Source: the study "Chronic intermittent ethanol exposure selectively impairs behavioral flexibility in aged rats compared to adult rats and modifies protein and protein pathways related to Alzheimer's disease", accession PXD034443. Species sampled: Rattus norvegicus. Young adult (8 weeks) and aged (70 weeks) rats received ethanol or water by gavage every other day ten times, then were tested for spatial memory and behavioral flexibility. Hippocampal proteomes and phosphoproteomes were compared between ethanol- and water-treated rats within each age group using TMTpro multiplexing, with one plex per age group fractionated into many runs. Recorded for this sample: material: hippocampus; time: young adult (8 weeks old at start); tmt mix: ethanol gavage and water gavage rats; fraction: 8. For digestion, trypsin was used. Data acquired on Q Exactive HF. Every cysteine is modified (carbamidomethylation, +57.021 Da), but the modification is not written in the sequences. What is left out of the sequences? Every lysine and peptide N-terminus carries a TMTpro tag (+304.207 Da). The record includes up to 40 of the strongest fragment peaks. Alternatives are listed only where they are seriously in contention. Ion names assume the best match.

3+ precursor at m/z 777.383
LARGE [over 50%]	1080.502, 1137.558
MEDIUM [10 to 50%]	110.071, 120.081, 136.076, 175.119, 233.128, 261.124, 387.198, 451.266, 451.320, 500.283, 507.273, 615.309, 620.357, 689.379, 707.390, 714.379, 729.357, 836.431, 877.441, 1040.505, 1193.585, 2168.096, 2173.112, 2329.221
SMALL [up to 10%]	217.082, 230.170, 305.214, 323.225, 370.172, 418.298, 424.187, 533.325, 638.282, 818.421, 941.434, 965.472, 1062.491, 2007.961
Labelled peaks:
y1 +R: 175.119
y3 +PD: 387.198
y4 +L: 500.283
y5 +D: 615.309
y6 +V: 714.379
y7 +Y: 877.441
y8 +Y: 1040.505
y9 +P: 1137.558
b2 +SD: 507.273
b3 +L: 620.357
b4 +S: 707.390
b5 +E: 836.431
b6 +E: 965.472
b7 +D: 1080.502
b8 +L: 1193.585
y3-17: 370.172
b4-18: 689.379
b5-18: 818.421
b7-18: 1062.491
int(SE): 217.082
int(PY-28): 233.128
int(PY): 261.124
int(PYY): 424.187
int(PYYVD): 638.282
Y immonium: 136.076
whole tag: 305.214
Leading candidate: SDLSEEDLPYYVDLPDR - 99%
Modifications: only the fixed ones
Formula: C97[13C]7H157N21[15N]2O37
Monoisotopic mass: 2329.1286 Da
Explained intensity: 79%
Cleavages seen: 14 of 16
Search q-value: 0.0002
Precursor neutral mass: 2329.127 Da